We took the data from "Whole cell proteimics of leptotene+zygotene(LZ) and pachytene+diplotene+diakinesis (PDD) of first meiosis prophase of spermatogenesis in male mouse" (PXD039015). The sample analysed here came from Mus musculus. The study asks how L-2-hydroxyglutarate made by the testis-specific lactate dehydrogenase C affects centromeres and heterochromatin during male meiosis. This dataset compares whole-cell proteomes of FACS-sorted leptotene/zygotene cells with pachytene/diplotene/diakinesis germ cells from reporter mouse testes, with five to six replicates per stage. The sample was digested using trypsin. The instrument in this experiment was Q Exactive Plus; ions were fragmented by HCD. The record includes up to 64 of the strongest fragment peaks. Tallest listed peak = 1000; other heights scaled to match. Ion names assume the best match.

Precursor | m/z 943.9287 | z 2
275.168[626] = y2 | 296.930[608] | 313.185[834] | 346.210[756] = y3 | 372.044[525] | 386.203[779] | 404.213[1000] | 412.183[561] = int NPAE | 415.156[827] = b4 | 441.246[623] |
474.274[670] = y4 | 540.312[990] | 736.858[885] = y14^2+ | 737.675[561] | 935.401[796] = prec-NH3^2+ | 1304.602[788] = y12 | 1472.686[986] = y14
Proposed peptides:
1. DANNPAENGDAKTDQAQK 0.90
Modified residues: none
Formula: C74H119N25O33
Calculated monoisotopic mass: 1885.8402 Da
Precursor error: +1.4 ppm
Matched intensity: 54%
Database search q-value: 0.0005
Organism: Mus musculus
Observed mass: 1885.843 Da
Order not shown by the fragments: D1-N4, P5-A6, E7-D14, Q17-K18